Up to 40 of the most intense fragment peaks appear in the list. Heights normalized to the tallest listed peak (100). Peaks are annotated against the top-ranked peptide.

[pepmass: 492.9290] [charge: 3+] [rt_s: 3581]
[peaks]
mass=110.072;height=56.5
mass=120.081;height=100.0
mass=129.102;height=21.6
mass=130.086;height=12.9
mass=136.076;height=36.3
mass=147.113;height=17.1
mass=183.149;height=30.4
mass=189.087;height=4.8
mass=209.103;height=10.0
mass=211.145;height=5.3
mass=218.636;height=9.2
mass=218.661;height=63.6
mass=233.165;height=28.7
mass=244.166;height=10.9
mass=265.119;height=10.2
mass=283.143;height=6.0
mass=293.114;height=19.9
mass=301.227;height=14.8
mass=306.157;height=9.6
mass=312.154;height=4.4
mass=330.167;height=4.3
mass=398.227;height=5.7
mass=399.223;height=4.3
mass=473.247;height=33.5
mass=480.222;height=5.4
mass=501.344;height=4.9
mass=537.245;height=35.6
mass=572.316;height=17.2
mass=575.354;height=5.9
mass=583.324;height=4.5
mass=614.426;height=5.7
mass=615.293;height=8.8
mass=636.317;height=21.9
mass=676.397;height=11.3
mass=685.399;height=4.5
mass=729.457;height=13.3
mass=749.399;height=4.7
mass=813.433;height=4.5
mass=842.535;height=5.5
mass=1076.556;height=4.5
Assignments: 189.087 -> a2, 312.154 -> b3-H2O, 330.167 -> b3, 473.247 -> y5-CH4SO, 480.222 -> y4, 537.245 -> y5, 572.316 -> y6-CH4SO, 615.293 -> b6, 636.317 -> y6, 685.399 -> y7-CH4SO, 749.399 -> y7
Peptide matches:
- SEIGEVLLVGGM(+15.99)TR 0.90
Chemical formula: C62H109N17O22S
Monoisotopic mass: 1475.7654 Da
Mass error: -0.1 ppm
Explained intensity: 21%
Protein match: Heat shock 70 kDa protein cognate 5 (Hsc70-5, P29845)
Protein's organism: Drosophila melanogaster

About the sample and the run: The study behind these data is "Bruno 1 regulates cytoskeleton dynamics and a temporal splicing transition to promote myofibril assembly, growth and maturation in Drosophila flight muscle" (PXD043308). Derived from Drosophila melanogaster. Conditions of this sample: material: flight muscle. Proteins were cut into peptides with trypsin. Fragmentation by HCD; spectra measured on Q Exactive HF.